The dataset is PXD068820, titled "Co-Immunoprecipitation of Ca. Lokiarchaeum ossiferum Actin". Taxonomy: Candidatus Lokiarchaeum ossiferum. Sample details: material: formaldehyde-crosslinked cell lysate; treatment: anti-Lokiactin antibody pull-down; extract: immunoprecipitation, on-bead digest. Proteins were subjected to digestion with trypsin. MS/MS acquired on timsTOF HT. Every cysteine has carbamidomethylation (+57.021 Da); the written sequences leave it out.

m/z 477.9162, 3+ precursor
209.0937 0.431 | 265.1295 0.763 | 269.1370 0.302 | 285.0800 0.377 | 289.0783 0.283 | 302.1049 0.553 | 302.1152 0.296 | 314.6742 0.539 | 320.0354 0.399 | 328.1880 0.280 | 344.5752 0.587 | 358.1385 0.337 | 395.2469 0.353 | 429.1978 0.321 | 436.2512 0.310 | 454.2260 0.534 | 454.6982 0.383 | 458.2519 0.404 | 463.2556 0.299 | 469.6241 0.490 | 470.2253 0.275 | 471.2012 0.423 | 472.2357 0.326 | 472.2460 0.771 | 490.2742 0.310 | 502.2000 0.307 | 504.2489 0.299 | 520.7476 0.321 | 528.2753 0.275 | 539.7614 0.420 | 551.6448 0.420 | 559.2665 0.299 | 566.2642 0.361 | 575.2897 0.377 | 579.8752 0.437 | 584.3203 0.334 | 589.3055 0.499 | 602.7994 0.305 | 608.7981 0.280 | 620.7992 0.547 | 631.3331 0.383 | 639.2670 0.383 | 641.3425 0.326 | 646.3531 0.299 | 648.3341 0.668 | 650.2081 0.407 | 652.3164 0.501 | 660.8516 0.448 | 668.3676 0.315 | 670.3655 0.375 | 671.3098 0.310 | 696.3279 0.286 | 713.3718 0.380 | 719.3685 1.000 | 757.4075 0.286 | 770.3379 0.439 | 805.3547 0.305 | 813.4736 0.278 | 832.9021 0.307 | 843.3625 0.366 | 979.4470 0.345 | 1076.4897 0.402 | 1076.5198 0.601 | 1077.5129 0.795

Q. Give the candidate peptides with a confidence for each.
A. LNKPMEAWDLSK
Conf.: confident, 99%

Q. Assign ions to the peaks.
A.
ion	m/z
y5	648.33
y6	719.37
y8	979.45
y9	1076.52
y10(2+)	602.80
b5	584.32
b6	713.37
b4-NH3	436.25
b6-NH3	696.33
precursor-NH3(3+)	472.24